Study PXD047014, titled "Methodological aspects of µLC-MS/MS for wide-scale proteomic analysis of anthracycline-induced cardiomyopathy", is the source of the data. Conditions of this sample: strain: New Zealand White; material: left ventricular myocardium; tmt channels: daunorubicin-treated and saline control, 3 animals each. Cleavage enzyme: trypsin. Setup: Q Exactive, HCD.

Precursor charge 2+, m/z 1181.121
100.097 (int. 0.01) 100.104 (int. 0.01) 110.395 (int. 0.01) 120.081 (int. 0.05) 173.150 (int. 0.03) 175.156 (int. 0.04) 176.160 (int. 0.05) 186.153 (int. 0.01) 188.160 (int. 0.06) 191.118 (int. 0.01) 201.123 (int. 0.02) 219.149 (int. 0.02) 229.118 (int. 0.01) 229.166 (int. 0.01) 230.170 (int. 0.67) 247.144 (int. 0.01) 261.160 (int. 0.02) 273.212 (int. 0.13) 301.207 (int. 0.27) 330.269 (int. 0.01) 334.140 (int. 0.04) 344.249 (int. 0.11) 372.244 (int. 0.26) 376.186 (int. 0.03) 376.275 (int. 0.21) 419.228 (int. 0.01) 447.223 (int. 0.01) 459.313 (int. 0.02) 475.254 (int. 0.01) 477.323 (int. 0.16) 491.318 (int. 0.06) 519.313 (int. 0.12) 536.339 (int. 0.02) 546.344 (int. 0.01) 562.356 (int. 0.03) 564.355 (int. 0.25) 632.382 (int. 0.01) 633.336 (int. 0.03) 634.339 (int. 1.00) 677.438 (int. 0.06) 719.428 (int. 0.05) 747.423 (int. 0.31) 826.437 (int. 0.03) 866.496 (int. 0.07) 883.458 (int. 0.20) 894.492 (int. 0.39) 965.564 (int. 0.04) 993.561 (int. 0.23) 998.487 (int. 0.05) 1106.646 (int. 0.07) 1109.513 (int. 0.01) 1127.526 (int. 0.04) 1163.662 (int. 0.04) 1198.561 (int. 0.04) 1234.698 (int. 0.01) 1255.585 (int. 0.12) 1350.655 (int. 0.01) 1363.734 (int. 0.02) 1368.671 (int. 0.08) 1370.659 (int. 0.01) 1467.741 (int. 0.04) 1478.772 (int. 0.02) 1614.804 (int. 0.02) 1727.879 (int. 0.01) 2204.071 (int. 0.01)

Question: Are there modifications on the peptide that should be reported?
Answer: Yes. Modification(s): a TMT 6/10/11-plex tag on the N-terminus, methylthio (MMTS) blocking on C14 and a TMT 6/10/11-plex tag on K18.

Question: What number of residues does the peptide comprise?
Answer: 18 amino acid residues.

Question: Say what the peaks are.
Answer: 376.275 y(1) +K(tmt) | 477.323 y(2) +T | 564.355 y(3) +S | 677.438 y(4) +I | 826.437 y(5) +C(mmts) | 883.458 y(6) +G | 998.487 y(7) +D | 1127.526 y(8) +E | 1198.561 y(9) +A | 1255.585 y(10) +G | 1368.671 y(11) +L | 1467.741 y(12) +V | 1614.804 y(13) +F | 1727.879 y(14) +I | 301.207 b(1) +(tmt)-A | 372.244 b(2) +A | 519.313 b(3) +F | 634.339 b(4) +D | 747.423 b(5) +I | 894.492 b(6) +F | 993.561 b(7) +V | 1106.646 b(8) +L | 1163.662 b(9) +G | 1234.698 b(10) +A | 1363.734 b(11) +E | 1478.772 b(12) +D | 459.313 y(2)-18 | 546.344 y(3)-18 | 1109.513 y(8)-18 | 1350.655 y(11)-18 | 273.212 a(1) | 344.249 a(2) | 491.318 a(3) | 719.428 a(5) | 866.496 a(6) | 965.564 a(7) | 201.123 int(IS) | 219.149 int(FV-28) | 229.118 int(DI) | 247.144 int(FV) | 261.160 int(IF) | 334.140 int(AFD) | 376.186 int(FDI) | 447.223 int(AFDI) | 475.254 int(DIFV) | 120.081 imm F | 230.170 cleaved tag

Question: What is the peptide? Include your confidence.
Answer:
- (tmt)-AAFDIFVLGAEDGC(mmts)ISTK(tmt) - very strong, 99%

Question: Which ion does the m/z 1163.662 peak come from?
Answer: m/z 1163.662 represents b(9), namely the first 9 residues (AAFDIFVLG), charge 1+.

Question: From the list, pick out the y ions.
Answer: y1, y2, y3, y4, y5, y6, y7, y8, y9, y10, y11, y12, y13 and y14.

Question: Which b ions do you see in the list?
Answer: b1, b2, b3, b4, b5, b6, b7, b8, b9, b10, b11 and b12.